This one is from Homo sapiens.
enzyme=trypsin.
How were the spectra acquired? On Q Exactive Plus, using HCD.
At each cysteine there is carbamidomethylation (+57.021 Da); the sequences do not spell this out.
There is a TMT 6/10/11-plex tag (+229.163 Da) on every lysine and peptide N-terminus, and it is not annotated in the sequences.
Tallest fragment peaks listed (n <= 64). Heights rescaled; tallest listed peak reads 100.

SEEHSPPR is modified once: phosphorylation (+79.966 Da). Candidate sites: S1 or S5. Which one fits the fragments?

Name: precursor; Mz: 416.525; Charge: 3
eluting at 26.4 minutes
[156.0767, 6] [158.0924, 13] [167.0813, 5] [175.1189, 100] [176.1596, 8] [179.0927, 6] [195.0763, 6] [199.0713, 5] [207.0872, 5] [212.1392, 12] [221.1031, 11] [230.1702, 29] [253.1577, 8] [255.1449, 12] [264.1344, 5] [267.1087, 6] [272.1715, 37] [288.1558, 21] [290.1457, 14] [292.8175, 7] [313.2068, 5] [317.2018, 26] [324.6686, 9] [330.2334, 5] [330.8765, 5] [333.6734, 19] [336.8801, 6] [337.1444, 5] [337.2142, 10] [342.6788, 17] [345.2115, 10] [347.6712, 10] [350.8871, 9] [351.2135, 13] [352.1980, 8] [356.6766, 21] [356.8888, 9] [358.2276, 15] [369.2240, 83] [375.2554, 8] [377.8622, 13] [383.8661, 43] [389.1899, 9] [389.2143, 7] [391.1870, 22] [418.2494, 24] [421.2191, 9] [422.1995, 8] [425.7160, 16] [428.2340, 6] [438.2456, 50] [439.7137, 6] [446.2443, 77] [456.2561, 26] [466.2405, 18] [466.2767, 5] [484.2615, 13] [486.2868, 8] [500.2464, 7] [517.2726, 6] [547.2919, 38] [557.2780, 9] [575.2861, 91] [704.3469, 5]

The ion evidence from b1+ at 317.2018, b2+ at 446.2443 and b3+ at 575.2861 matches a modified S5 and not a modification on S1. The site is S5, that is, SEEHS(+79.97)PPR.

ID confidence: confident
Assignments:
| m/z | ion |
|---|---|
| 175.1189 | y1+ |
| 272.1715 | y2+ |
| 369.2240 | y3+ |
| 337.1444 | y5++ |
| 317.2018 | b1+ |
| 446.2443 | b2+ |
| 575.2861 | b3+ |
| 356.6766 | b4++ |
| 158.0924 | y1-NH3+ |
| 255.1449 | y2-NH3+ |
| 351.2135 | y3-H2O+ |
| 352.1980 | y3-NH3+ |
| 438.2456 | y4-H3PO4+ |
| 288.1558 | y5-H3PO4++ |
| 704.3469 | y6-H3PO4+ |
| 428.2340 | b2-H2O+ |
| 557.2780 | b3-H2O+ |
| 347.6712 | b4-H2O++ |
| 391.1870 | b5-H3PO4++ |
| 439.7137 | b6-H3PO4++ |
| 418.2494 | a2+ |
| 547.2919 | a3+ |
| 383.8661 | p-H3PO4+++ |
| 267.1087 | internal EH |
| 230.1702 | tag ion |